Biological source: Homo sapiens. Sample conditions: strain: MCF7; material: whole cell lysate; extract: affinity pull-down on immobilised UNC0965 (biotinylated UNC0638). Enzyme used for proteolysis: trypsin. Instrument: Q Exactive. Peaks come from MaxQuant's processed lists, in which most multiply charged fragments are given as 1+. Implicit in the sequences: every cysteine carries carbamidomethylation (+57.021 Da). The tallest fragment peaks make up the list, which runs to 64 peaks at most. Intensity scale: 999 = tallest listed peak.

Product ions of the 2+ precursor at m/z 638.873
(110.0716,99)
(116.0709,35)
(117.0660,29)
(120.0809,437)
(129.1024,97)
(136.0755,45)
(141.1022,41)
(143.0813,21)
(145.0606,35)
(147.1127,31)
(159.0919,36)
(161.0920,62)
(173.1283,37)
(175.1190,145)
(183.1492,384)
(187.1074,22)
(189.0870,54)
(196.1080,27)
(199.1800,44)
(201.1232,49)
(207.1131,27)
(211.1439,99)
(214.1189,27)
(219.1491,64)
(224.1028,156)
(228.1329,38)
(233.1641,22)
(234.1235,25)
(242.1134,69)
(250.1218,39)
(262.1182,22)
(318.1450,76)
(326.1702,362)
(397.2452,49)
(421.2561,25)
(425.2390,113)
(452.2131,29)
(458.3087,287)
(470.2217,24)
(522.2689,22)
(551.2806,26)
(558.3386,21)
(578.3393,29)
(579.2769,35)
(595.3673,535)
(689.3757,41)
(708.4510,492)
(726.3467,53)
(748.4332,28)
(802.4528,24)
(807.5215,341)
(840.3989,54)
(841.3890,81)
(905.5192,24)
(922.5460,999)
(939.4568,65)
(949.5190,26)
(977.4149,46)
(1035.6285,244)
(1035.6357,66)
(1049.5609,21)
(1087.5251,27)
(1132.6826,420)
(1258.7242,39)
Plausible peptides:
#1 GSPIDVLHGLIR (confidence 99%)
Modified residues: none | Calculated monoisotopic mass: 1275.7299 Da | Bond coverage: 8 of 11 | Protein: Isoform 3 of Protein Wiz (WIZ, O95785-3) | Location: 259-270 | Protein's organism: Homo sapiens | Neutral mass: 1275.731 Da | Order taken from the database: G1-S2, G9-I11
Fragment annotation:
| m/z | ion |
|---|---|
| 110.07 | imm. H |
| 117.07 | a2 |
| 145.06 | b2 |
| 175.12 | y1 |
| 183.15 | int. PI-CO |
| 211.14 | int. PI |
| 214.12 | a3 |
| 224.10 | b3-H2O |
| 242.11 | b3 |
| 326.17 | int. PID |
| 421.26 | int. LHGL |
| 425.24 | int. PIDV |
| 452.21 | b5-H2O |
| 458.31 | y4 |
| 470.22 | b5 |
| 551.28 | b6-H2O |
| 578.34 | y5-NH3 |
| 595.37 | y5 |
| 708.45 | y6 |
| 807.52 | y7 |
| 905.52 | y8-NH3 |
| 922.55 | y8 |
| 1035.63 | y9 |
| 1132.68 | y10 |